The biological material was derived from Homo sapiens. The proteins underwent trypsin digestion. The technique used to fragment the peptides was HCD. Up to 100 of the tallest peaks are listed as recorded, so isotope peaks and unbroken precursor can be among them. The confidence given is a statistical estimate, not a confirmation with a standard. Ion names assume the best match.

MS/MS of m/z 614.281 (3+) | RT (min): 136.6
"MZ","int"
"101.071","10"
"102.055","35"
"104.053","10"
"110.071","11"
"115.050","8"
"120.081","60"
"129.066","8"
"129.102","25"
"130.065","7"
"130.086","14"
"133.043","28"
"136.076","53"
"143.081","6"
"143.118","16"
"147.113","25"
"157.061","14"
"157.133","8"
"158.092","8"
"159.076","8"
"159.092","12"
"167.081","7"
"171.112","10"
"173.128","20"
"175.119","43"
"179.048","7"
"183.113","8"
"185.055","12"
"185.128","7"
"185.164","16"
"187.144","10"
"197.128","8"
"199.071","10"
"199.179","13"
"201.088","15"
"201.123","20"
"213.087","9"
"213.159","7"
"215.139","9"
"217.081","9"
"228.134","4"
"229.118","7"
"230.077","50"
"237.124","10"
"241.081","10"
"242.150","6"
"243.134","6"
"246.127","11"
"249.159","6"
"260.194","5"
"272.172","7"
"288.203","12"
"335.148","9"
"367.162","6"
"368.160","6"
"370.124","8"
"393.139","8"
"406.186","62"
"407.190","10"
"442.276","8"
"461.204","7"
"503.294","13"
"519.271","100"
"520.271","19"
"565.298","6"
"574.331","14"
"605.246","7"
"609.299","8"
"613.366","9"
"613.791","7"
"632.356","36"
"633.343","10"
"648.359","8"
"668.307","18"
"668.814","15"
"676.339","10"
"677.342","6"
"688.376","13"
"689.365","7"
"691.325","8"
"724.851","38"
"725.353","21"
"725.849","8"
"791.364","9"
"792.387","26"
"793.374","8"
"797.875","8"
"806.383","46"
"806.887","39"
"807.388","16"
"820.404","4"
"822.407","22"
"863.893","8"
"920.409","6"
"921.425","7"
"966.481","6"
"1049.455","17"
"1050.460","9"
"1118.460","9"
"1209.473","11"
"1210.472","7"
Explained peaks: y1 (175.119), y2 (335.148), y3 (406.186), y4 (519.271), y5 (632.356), y6 (792.387), y7 (921.425), y10^2+ (668.307), y11^2+ (724.851), y12^2+ (806.383), y13^2+ (863.893), b2 (230.077), b3 (393.139), b6 (791.364), b7 (920.409), b8 (1049.455), b9 (1209.473), b9^2+ (605.246), y1-17 (158.092), y12-17^2+ (797.875), internal LA-28 (157.133), internal LA (185.128), imm(E) (102.055), imm(C(cam)) (133.043), imm(Y) (136.076), y3 isotope (407.190), y4 isotope (520.271), y10^2+ isotope (668.814), y11^2+ isotope (725.353), y11^2+ 2nd isotope (725.849), y12^2+ isotope (806.887), y12^2+ 2nd isotope (807.388), b8 isotope (1050.460), b9 isotope (1210.472)
Proposed sequence: NN[+0.9840]YLREEEC[+57.0215]ILAC[+57.0215]R, leaning or N[+0.9840]NYLREEEC[+57.0215]ILAC[+57.0215]R, doubtful
Protein: Kunitz-type protease inhibitor 1 (SPINT1, O43278) | Location: 288-301 | Protein's organism: Homo sapiens | Neutral mass: 1839.821 Da